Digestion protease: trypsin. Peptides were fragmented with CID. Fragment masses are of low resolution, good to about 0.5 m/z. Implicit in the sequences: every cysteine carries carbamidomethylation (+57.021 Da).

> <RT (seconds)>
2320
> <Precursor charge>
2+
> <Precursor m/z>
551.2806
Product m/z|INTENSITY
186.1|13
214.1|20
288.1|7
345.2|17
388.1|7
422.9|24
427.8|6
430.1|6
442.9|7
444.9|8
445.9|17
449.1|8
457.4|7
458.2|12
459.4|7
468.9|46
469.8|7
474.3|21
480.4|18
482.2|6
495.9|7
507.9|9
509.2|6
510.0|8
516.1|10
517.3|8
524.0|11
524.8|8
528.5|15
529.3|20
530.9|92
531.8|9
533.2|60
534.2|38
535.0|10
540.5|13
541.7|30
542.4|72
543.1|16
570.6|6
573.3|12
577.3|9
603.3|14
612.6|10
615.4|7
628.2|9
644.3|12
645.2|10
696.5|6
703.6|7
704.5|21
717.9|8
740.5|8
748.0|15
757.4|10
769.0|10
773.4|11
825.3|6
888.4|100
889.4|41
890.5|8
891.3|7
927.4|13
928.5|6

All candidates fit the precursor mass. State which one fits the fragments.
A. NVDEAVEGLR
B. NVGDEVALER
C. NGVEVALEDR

A.

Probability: 0.99
Peak labels: {"186.1": "a2", "214.1": "b2", "288.1": "y2", "345.2": "y3", "444.9": "y8^2", "458.2": "b4", "474.3": "y4", "529.3": "b5", "542.4": "precursor-18^2", "573.3": "y5", "628.2": "b6", "644.3": "y6", "757.4": "b7", "773.4": "y7", "888.4": "y8", "889.4": "y8+i", "927.4": "b9", "928.5": "b9+i"}